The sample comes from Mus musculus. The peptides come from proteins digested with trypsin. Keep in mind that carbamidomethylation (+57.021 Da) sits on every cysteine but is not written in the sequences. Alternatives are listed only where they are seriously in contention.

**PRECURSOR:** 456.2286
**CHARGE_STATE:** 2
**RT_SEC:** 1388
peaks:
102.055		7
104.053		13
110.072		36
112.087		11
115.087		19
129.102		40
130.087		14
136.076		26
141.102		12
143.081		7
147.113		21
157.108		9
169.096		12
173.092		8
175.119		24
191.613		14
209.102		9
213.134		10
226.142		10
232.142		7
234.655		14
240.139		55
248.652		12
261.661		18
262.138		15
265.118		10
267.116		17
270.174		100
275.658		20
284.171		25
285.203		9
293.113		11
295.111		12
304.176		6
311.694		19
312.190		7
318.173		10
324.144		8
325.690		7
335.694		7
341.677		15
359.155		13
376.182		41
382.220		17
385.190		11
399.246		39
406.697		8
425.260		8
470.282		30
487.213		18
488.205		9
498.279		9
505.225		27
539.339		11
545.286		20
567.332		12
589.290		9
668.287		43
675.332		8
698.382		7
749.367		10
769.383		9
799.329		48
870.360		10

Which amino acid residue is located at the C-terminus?
Arginine [R].

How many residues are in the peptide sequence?
A total of 8 residues.

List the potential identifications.
* AASHCLPR (confidence 0.95)

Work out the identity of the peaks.
175.119 → y1
545.286 → y4
341.677 → y5(2+)
769.383 → y6
385.190 → y6(2+)
143.081 → b2
157.108 → y1-H2O
376.182 → y6-H2O(2+)
115.087 → a2
110.072 → immonium H
112.087 → immonium R-NH3

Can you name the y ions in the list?
y1, y4, y5 and y6.

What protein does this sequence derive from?
P2X purinoceptor 4 (P2rx4, Q9JJX6), residues 266 to 273.

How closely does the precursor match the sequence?
Calculation gives m/z 456.2294, hence an error of -1.8 ppm.

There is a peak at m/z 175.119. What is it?
m/z 175.119 is assigned as y1, that is, the last residue (R), charge 1+.